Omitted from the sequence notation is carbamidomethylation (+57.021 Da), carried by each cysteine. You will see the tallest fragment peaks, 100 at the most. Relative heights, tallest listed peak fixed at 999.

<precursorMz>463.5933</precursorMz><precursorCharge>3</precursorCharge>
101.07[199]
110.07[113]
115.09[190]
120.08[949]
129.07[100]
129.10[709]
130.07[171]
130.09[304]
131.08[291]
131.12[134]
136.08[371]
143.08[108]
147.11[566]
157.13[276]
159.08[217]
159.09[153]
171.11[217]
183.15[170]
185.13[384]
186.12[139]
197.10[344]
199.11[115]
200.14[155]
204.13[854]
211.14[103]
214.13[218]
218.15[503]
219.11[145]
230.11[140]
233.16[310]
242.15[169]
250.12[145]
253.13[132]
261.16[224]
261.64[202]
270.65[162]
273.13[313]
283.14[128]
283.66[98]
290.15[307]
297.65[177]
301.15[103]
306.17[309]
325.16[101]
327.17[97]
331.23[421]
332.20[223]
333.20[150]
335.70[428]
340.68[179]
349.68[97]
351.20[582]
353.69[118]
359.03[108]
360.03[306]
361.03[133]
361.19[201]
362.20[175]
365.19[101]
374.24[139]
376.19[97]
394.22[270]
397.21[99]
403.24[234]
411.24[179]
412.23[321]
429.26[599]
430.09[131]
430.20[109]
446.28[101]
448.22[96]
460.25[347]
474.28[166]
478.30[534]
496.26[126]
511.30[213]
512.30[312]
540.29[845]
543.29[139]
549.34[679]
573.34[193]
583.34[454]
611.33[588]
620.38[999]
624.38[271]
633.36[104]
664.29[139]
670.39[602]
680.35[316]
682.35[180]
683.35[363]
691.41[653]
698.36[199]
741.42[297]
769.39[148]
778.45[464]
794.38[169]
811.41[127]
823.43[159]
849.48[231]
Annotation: 147.11 is y1 +K; 218.15 is y2 +A; 331.23 is y3 +L; 478.30 is y4 +F; 549.34 is y5 +A; 620.38 is y6 +A; 691.41 is y7 +A; 778.45 is y8 +S; 849.48 is y9 +A; 412.23 is b4; 540.29 is b5 +Q; 270.65 is b5++; 611.33 is b6 +A; 306.17 is b6++; 698.36 is b7 +S; 349.68 is b7++; 769.39 is b8 +A; 129.10 is y1-H2O; 130.09 is y1-NH3; 200.14 is y2-H2O; 197.10 is b2-NH3; 394.22 is b4-H2O; 261.64 is b5-H2O++; 297.65 is b6-NH3++; 680.35 is b7-H2O; 340.68 is b7-H2O++; 376.19 is b8-H2O++; 512.30 is a5; 115.09 is AA-CO internal; 131.08 is AS-CO internal; 143.08 is AA internal; 157.13 is LA-CO internal; 159.08 is AS internal; 171.11 is PT-CO internal; 185.13 is LA internal; 199.11 is PT internal; 219.11 is AF internal; 230.11 is TQ internal; 233.16 is FL-CO internal; 261.16 is FL internal; 283.14 is TQA-H2O internal; 290.15 is AAF internal; 301.15 is TQA internal; 327.17 is PTQ internal; 332.20 is AFL internal; 361.19 is AAAF internal; 101.07 is immonium Q; 120.08 is immonium F
Likeliest peptide: GRPTQASAAAFLAK (0.99)
Chemical formula: C61H101N19O18; Calculated monoisotopic mass: 1387.7572 Da; Error: +0.6 ppm; Explained intensity: 58%; Protein: SusD/RagB family protein (PBR_2401, D8DUK8); Residues: 212-225; Taxon: Segatella baroniae; Precursor neutral mass: 1387.758 Da

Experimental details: Organism: Segatella baroniae B14. Digestion was done with trypsin. Acquisition details: instrument Q Exactive HF, fragmentation HCD.